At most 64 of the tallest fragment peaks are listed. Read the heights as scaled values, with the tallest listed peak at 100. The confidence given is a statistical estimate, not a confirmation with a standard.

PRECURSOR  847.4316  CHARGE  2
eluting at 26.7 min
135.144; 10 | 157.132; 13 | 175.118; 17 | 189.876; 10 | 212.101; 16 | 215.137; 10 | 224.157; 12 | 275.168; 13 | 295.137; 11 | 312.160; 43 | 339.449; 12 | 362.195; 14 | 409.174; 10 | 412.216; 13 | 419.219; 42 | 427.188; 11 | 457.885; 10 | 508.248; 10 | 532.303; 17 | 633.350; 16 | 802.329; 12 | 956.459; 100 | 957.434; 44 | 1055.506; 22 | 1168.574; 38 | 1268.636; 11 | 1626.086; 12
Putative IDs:
* NPNTVIVPTSSSGQHR 90%
Modifications: none; Theoretical neutral mass: 1692.8543 Da; Cleavages seen: 6 of 15; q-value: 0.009
What each peak is:
956.46,y9
1168.57,y11
1055.51,y10
175.12,y1
212.10,b2
412.22,int(PNTV)
427.19,b4
508.25,b5-H2O
409.17,b4-H2O

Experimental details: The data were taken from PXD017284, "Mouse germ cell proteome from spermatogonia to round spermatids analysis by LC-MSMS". Sampled organism(s): Mus musculus. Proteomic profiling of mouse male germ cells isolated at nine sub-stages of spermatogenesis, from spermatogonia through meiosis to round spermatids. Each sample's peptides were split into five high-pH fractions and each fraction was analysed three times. Enzyme used for proteolysis: trypsin. Instrument and fragmentation method: Q Exactive HF, HCD.